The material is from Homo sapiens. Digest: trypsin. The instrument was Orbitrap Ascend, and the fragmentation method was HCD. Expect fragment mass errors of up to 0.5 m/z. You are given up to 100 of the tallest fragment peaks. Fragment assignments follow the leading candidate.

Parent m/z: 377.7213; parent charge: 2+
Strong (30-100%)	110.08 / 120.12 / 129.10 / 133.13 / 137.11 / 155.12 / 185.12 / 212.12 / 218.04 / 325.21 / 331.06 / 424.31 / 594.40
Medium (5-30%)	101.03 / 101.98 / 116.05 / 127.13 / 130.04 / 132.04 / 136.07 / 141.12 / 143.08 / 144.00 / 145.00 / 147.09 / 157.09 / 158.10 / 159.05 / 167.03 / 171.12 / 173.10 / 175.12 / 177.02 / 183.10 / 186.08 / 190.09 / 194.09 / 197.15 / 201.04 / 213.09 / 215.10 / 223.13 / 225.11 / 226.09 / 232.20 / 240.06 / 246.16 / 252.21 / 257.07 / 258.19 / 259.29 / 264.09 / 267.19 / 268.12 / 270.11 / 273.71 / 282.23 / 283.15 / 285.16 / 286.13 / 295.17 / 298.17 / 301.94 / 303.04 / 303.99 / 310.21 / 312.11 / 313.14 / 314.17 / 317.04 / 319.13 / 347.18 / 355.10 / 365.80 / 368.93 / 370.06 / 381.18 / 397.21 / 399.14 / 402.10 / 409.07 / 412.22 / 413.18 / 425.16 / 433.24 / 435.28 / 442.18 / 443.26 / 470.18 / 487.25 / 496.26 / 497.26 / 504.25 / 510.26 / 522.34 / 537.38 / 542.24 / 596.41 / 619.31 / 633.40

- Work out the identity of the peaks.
  - 155.12: y1 +K(+8.01)
- 212.12: y2 +G
- 325.21: y3 +I
- 424.31: y4 +V
- 537.38: y5 +L
- 594.40: y6 +G
- 218.04: b2 +C(+57.02)G
- 331.06: b3 +L
- 137.11: y1-H2O
- 194.09: y2-H2O
- 313.14: b3-H2O
- 412.22: b4-H2O
- 133.13: a1
- 190.09: a2
- 303.04: a3
- 368.93: precursor-H2O²⁺

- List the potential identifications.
  #1 C(+57.02)GLVIGK(+8.01) (99%)

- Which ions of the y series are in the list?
  y1, y2, y3, y4, y5 and y6.

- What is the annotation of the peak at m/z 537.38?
  m/z 537.38 is assigned as y5, that is, the last 5 residues (LVIGK), charge 1+.

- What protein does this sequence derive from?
  Far upstream element-binding protein 3 (FUBP3, Q96I24), residues 366 to 372.